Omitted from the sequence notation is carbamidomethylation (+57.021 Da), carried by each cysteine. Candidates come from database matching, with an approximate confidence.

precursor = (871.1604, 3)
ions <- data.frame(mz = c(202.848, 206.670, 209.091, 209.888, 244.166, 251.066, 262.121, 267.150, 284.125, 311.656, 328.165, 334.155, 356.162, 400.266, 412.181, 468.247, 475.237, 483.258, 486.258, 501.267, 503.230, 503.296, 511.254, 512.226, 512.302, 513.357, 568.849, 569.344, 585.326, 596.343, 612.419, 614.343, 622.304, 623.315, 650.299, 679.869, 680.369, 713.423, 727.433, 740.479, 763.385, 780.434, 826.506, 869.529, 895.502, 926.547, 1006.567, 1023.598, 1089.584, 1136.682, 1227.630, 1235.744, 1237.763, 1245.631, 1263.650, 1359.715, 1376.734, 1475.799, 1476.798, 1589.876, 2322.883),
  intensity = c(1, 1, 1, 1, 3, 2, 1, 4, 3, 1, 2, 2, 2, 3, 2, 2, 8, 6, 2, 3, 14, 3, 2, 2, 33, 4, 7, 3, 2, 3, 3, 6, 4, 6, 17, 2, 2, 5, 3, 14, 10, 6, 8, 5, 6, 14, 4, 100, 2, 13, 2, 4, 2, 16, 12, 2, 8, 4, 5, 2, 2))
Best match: [Gln->pyro-Glu]-QPFFFLKPTSSIVLPGEGAVLRPK
How sure: high, 99%
Lower-ranked matches: nothing close
Modified residues: cyclisation to pyroglutamate on the N-terminus
Molecular formula: C126H195N29O31
Calculated monoisotopic mass: 2610.4574 Da
Matched intensity: 82%
Protein match: Fumarylacetoacetase-like C-terminal domain-containing protein (FUG_LOCUS244920, A0A4U9ETA0)
Protein positions: 46-69
Observed mass: 2610.459 Da
Ions assigned: y10 at 1023.598, y10++ at 512.302, b5 at 650.299, b11-H2O at 1245.631, y9 at 926.547, b4 at 503.230, y7 at 740.479, y11 at 1136.682, b11 at 1263.650, b6 at 763.385, a4 at 475.237, b12 at 1376.734, y11++ at 568.849, b11-H2O++ at 623.315, y8 at 869.529, b13 iso1 at 1476.798, y12 at 1235.744, b13 at 1475.799, a5 at 622.304, y10-NH3 at 1006.567, y4 at 513.357, y3 at 400.266, y2 at 244.166, PGE internal at 284.125, y5 at 612.419, y10-H2O++ at 503.296, PGEGA internal at 412.181, b12-NH3 at 1359.715, PGEGAV internal at 511.254, a3 at 328.165, b9 at 1089.584, b8-NH3++ at 486.258, PTSSIV internal at 585.326, b12-H2O++ iso1 at 680.369, b12-H2O++ at 679.869, b3 at 356.162, b2 at 209.091

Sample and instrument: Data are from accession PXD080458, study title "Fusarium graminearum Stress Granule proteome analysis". Sample species: Fusarium graminearum. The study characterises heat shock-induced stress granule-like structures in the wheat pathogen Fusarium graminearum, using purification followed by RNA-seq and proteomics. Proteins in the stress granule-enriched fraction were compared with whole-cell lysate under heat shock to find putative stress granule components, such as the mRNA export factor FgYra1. Conditions of this sample: extract: stress granule-enriched fraction. The digestion used trypsin. Instrument used: Q Exactive.